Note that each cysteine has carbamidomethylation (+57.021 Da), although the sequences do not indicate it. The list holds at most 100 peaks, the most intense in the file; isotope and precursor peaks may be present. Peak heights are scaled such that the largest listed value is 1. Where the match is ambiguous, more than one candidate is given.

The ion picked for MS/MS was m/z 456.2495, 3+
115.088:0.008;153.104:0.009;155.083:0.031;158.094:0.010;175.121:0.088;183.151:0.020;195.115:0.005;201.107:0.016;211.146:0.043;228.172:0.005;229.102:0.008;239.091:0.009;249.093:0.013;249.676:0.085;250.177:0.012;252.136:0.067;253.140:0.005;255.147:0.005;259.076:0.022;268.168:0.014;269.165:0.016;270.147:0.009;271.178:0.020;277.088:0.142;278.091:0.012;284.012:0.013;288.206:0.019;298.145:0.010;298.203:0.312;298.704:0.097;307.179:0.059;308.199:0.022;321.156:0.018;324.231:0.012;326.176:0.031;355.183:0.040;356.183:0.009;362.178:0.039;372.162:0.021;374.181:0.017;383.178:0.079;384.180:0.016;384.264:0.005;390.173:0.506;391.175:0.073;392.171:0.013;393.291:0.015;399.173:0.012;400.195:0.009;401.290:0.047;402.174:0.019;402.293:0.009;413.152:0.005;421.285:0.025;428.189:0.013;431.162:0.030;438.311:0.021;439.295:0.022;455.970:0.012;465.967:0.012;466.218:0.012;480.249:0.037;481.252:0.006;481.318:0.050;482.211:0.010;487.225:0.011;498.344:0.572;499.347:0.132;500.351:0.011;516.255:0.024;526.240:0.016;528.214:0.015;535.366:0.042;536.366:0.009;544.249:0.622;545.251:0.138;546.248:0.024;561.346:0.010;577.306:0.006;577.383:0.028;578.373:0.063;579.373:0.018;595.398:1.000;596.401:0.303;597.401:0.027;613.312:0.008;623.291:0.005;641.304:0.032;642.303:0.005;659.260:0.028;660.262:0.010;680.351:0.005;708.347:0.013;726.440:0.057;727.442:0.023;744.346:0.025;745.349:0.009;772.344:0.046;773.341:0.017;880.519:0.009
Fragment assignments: y1 (175.121), y2 (288.206), y3 (401.290), y4 (498.344), y4 2+ (249.676), y5 (595.398), y5 2+ (298.203), y6 (726.440), y8 (880.519), b2 (277.088), b3 (390.173), b4 (487.225), b5 (544.249), b6 (641.304), b7 (772.344), y1-NH3 (158.094), y2-NH3 (271.178), y3-NH3 (384.264), y4-NH3 (481.318), y5-NH3 (578.373), b2-H2O (259.076), b3-CH4SO (326.176), b3-H2O (372.162), b5-CH4SO (480.249), b5-H2O (526.240), b6-CH4SO (577.306), b6-H2O (623.291), b7-CH4SO (708.347), a2 (249.093), a3 (362.178), a5 (516.255), a7 (744.346), int(PG) (155.083), int(IP-CO) (183.151), int(PP) (195.115), int(PM-CO) (201.107), int(IP) (211.146), int(PM) (229.102), int(PGP) (252.136), int(IPG) (268.168), int(PPL) (308.199), int(PLI) (324.231), int(PGPM) (383.178), int(PPLI) (421.285), y4 2+ 13C (250.177), int(PGP) 13C (253.140), b2 13C (278.091), y5 2+ 13C (298.704), int(PGPM) 13C (384.180), b3 13C (391.175), y3 13C (402.293), b5-CH4SO 13C (481.252), y4 13C (499.347), y4 13C2 (500.351), b5 13C (545.251), y5-NH3 13C (579.373), y5 13C (596.401), y5 13C2 (597.401), b6 13C (642.303), y6 13C (727.442), a7 13C (745.349), b7 13C (773.341)
Putative peptide: M(ox)EIPGPMPPLIR
Confidence: firm
Modifications: oxidation on M1; Formula: C61H103N15O16S2; Calculated monoisotopic mass: 1365.7149 Da; Error: +8.6 ppm; Intensity explained: 90%; From protein: Retinoic acid receptor gamma (RARG, P13631); Protein's organism: Homo sapiens; Precursor neutral mass: 1365.727 Da; Stretches of unproven order: M1-E2

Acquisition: Sample: Homo sapiens. Proteins were proteolysed with trypsin. Fragmentation type: HCD.